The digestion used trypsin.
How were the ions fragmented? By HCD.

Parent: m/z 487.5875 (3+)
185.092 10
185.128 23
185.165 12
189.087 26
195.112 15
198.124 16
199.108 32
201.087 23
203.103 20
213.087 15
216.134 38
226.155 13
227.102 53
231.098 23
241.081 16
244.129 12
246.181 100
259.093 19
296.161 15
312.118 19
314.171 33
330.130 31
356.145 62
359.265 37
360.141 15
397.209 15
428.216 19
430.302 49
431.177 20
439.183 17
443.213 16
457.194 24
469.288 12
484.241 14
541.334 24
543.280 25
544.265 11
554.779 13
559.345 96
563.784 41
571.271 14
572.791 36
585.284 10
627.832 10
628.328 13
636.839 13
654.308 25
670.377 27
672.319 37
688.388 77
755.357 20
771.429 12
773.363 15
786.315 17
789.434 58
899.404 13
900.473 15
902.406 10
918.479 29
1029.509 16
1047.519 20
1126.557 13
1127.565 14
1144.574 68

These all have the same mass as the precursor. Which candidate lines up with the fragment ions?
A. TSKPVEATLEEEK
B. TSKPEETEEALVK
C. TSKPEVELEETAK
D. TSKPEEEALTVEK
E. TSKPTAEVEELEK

B
Count the b and y ions that match: 6 for A, 16 for B, 7 for C, 9 for D and 5 for E.

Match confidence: 99%
Interpreted peaks: 185.128 -> AL internal | 189.087 -> b2 | 198.124 -> SK-H2O internal | 199.108 -> b4-NH3(2+) | 201.087 -> EA internal | 203.103 -> ET-CO internal | 213.087 -> ET-H2O internal | 216.134 -> SK internal | 226.155 -> KP internal | 227.102 -> PE internal | 231.098 -> ET internal | 241.081 -> EE-H2O internal | 246.181 -> y2 | 259.093 -> EE internal | 296.161 -> EAL-H2O internal | 312.118 -> EEA-H2O internal | 314.171 -> EAL internal | 330.130 -> EEA internal | 356.145 -> PEE internal | 359.265 -> y3 | 360.141 -> EET internal | 397.209 -> b4-NH3 | 430.302 -> y4 | 431.177 -> TEEA internal | 443.213 -> EEAL internal | 457.194 -> PEET internal | 484.241 -> KPEE internal | 541.334 -> y5-H2O | 543.280 -> b5 | 559.345 -> y5 | 563.784 -> y10-H2O(2+) | 572.791 -> y10(2+) | 627.832 -> y11-H2O(2+) | 628.328 -> y11-NH3(2+) | 636.839 -> y11(2+) | 654.308 -> b6-H2O | 670.377 -> y6-H2O | 672.319 -> b6 | 688.388 -> y6 | 755.357 -> b7-H2O | 771.429 -> y7-H2O | 773.363 -> b7 | 789.434 -> y7 | 900.473 -> y8-H2O | 902.406 -> b8 | 918.479 -> y8 | 1029.509 -> y9-H2O | 1047.519 -> y9 | 1126.557 -> y10-H2O | 1127.565 -> y10-H2O isotope | 1144.574 -> y10